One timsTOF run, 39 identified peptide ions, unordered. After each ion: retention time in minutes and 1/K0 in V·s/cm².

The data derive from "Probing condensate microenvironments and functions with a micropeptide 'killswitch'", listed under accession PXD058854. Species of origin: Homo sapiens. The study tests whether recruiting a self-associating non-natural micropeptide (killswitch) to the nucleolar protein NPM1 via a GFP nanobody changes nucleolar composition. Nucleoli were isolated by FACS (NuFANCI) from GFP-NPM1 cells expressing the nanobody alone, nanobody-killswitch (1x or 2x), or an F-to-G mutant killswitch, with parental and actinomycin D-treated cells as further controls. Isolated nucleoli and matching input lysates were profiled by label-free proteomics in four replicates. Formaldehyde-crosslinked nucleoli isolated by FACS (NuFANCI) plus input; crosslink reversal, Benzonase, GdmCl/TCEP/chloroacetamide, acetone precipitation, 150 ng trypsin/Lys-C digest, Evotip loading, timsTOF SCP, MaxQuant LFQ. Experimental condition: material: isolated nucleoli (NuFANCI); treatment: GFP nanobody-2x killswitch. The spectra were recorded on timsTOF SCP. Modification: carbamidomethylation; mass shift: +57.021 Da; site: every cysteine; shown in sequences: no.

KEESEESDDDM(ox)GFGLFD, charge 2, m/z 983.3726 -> 1/K0 1.103, RT 40.6 min
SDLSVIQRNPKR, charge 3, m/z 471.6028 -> 1/K0 0.762, RT 16.4 min
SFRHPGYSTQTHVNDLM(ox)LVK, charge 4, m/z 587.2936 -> 1/K0 0.896, RT 26.8 min
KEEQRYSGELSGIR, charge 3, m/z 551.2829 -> 1/K0 0.793, RT 18.3 min
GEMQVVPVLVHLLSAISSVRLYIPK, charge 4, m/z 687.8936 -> 1/K0 0.973, RT 64.4 min
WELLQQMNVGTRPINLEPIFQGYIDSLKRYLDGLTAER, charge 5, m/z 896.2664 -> 1/K0 1.065, RT 63.7 min
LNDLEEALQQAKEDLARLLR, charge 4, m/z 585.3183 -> 1/K0 0.853, RT 62.8 min
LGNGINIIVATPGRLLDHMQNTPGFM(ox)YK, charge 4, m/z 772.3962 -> 1/K0 0.979, RT 52.0 min
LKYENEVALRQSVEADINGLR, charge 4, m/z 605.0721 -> 1/K0 0.855, RT 39.6 min
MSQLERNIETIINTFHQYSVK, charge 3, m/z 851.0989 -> 1/K0 1.051, RT 60.5 min
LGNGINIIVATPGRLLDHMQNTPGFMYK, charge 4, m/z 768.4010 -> 1/K0 0.988, RT 54.1 min
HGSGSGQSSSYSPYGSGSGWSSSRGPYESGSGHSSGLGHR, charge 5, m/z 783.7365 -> 1/K0 0.993, RT 21.4 min
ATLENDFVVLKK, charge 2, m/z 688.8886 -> 1/K0 0.990, RT 34.8 min
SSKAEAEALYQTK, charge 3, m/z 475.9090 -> 1/K0 0.770, RT 16.7 min
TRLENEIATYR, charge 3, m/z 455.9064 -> 1/K0 0.740, RT 25.4 min
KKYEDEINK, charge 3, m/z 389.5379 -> 1/K0 0.679, RT 11.2 min
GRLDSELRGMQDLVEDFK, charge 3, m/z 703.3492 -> 1/K0 0.895, RT 49.3 min
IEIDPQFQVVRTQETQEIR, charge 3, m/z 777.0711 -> 1/K0 0.981, RT 39.2 min
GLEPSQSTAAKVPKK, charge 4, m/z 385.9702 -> 1/K0 0.717, RT 14.1 min
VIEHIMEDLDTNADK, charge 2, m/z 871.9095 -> 1/K0 1.080, RT 33.4 min
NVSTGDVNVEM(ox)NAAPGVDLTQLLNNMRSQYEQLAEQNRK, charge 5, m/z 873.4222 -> 1/K0 1.039, RT 60.0 min
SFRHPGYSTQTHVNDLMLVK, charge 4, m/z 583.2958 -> 1/K0 0.907, RT 30.0 min
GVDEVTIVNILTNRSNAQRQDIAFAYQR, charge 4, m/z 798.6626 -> 1/K0 0.984, RT 49.2 min
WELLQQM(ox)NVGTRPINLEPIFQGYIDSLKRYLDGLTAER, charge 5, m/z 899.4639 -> 1/K0 1.067, RT 63.4 min
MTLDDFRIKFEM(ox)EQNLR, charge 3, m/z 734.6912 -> 1/K0 0.949, RT 43.0 min
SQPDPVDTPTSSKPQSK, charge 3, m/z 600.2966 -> 1/K0 0.805, RT 14.0 min
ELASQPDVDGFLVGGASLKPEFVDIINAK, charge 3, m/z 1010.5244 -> 1/K0 1.061, RT 57.9 min
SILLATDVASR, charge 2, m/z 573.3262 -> 1/K0 0.900, RT 34.3 min
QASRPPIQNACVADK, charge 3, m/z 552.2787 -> 1/K0 0.848, RT 16.4 min
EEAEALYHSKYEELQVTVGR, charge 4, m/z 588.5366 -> 1/K0 0.888, RT 33.4 min
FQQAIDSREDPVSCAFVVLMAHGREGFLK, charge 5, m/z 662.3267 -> 1/K0 0.925, RT 54.5 min
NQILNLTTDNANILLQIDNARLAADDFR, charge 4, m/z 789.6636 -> 1/K0 1.000, RT 58.1 min
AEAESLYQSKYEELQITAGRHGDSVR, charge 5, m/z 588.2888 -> 1/K0 0.883, RT 31.2 min
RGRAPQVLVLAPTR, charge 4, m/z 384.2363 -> 1/K0 0.755, RT 27.0 min
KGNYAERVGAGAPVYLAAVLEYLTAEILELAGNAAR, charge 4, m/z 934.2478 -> 1/K0 1.131, RT 65.6 min
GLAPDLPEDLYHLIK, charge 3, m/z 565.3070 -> 1/K0 0.842, RT 53.6 min
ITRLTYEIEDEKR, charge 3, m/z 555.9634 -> 1/K0 0.808, RT 23.1 min
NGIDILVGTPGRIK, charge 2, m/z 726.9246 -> 1/K0 1.042, RT 38.4 min
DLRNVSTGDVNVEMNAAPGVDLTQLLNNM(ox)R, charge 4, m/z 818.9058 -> 1/K0 1.039, RT 52.1 min